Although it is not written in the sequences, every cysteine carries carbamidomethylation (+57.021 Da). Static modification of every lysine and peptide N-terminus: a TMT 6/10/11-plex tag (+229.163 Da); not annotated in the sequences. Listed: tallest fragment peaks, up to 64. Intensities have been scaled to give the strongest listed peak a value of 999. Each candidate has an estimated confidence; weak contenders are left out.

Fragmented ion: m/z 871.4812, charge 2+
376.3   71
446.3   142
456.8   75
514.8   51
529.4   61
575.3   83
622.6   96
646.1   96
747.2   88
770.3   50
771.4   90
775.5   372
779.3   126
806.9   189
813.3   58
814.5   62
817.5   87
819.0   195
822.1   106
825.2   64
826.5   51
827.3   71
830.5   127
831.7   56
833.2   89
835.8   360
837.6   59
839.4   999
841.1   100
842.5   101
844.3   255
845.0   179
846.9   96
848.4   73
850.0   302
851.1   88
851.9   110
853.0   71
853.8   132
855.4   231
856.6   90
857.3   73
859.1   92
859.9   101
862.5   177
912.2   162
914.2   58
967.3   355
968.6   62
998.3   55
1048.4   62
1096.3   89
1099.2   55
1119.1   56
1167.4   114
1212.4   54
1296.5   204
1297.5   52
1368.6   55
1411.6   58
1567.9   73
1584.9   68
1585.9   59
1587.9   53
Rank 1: TDEAEPVGALLLER (confidence 0.99)
Mods: only the fixed ones | Molecular formula: C73[13C]4H129N18[15N]O26 | Calculated monoisotopic mass: 1740.9461 Da | Share of listed intensity explained: 29% | Bond coverage: 9 of 13 | Source protein: Pleckstrin homology domain-containing family J member 1 (PLEKHJ1, Q9NW61) | Order not shown by the fragments: P6-V7, G8-A9, L11-E13
Annotated peaks: 775.5: b5+; 967.3: y9+; 844.3: a6+; 1296.5: y12+; 862.5: p-H2O++; 446.3: b2+; 1167.4: y11+; 646.1: b4+; 771.4: y7+; 1096.3: y10+; 747.2: a5+; 575.3: b3+ or y11-H2O++; 1567.9: b13+; 1411.6: y13+; 1099.2: b9+; 1212.4: b10+

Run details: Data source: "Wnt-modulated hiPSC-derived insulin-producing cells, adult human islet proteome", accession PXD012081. In terms of species, the sample is from Homo sapiens. Conditions of this sample: run type: fraction series; material: hiPSC-derived pancreatic endocrine cells and adult pancreatic islets (mixed in TMT pool); extract: basic pH reversed-phase peptide fraction. Proteolysis: trypsin. How were the spectra acquired? On Orbitrap Fusion, using CID. Low-resolution MS/MS; allow 0.5 m/z on fragment masses.